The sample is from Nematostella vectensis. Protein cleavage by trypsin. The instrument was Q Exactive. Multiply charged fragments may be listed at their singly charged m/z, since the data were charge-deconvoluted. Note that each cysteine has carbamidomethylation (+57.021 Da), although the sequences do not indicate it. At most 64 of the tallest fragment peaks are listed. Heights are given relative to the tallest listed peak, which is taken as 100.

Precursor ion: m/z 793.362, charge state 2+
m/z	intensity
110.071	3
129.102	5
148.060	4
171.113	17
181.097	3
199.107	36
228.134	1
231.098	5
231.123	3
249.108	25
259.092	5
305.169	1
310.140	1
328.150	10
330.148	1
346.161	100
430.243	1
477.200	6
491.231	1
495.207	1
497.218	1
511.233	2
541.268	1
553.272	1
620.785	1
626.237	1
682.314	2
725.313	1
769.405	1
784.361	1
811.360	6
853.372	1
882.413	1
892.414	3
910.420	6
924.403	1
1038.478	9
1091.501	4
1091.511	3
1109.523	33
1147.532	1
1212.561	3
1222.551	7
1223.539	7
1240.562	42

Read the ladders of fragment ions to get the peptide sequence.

Precursor m/z = 793.362, charge = 2+, neutral mass = 1584.709 Da.

y series from the C-terminal end, starting value H2O + H+ (19.018):
y1 148.060: +129.042 = E
y2 249.108: +101.048 = T
y3 346.161: +97.053 = P
y4 477.200: +131.039 = M
MH+ exceeds the last y ion by 1108.52, corresponding to a stretch of undetermined residues

The b series is read from the N-terminus and starts from a proton (1.007):
b? 553.272: +552.265 = a stretch of undetermined residues
b? 682.314: +129.042 = E
b? 811.360: +129.046 = E
b? 910.420: +99.060 = V
b? 1038.478: +128.058 = Q
b? 1109.523: +71.045 = A
b? 1240.562: +131.039 = M
MH+ less water exceeds the last b ion by 327.14, corresponding to a stretch of undetermined residues

Together the steps give [gap 552.265]EEVQAMPTE, with each open stretch written as its mass.

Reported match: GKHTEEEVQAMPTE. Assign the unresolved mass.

The gap of 552.265 is GKHTE, calculated 552.266.
The whole peptide comes to 1584.709 Da, against 1584.709 measured.

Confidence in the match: 0.99
Peak labels: 110.071 (imm. H) | 148.060 (y1) | 171.113 (internal-PT-CO) | 181.097 (internal-PT-H2O) | 199.107 (internal-PT) | 228.134 (internal-VQ) | 231.098 (y2-H2O) | 249.108 (y2) | 259.092 (internal-EE) | 305.169 (b3-H2O) | 328.150 (y3-H2O) | 330.148 (internal-MPT) | 346.161 (y3) | 477.200 (y4) | 511.233 (b9-NH3++) | 553.272 (b5) | 620.785 (b11++) | 682.314 (b6) | 784.361 (prec-H2O++) | 811.360 (b7) | 892.414 (b8-H2O) | 910.420 (b8) | 1038.478 (b9) | 1091.511 (b10-H2O) | 1109.523 (b10) | 1212.561 (a11) | 1222.551 (b11-H2O) | 1223.539 (b11-NH3) | 1240.562 (b11)